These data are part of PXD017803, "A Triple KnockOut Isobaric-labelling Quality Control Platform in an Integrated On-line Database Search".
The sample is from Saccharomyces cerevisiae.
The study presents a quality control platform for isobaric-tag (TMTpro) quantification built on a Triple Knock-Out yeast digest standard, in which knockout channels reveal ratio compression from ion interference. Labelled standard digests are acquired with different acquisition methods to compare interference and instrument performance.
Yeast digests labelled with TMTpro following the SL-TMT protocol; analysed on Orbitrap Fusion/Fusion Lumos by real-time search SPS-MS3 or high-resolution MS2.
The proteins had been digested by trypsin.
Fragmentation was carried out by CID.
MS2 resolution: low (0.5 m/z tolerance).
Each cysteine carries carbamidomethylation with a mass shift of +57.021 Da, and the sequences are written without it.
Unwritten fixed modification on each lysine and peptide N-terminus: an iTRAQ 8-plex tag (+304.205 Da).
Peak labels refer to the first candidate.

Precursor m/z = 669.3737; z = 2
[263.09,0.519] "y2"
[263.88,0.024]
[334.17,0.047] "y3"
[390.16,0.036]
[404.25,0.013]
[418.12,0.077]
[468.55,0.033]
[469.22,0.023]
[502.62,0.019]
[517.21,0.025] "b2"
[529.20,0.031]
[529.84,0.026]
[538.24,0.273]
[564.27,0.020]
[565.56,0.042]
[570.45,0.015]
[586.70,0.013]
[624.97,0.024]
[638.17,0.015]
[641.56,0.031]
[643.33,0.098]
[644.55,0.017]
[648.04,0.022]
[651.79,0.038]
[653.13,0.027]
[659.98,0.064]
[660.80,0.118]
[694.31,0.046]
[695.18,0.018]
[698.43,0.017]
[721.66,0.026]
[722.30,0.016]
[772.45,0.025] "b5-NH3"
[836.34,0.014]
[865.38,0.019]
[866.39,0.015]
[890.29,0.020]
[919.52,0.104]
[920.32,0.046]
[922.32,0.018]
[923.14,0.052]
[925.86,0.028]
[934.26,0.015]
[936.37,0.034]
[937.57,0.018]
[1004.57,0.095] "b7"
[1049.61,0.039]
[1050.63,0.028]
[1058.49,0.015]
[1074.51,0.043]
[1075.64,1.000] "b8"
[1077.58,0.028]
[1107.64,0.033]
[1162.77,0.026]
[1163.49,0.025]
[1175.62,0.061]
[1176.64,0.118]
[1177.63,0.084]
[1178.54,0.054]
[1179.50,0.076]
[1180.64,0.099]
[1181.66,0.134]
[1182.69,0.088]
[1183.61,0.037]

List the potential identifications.
VLSANTNAPF (confidence 0.98)

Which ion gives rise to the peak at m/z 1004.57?
The peak at m/z 1004.57 belongs to b7, i.e. the first 7 residues (VLSANTN), charge 1+.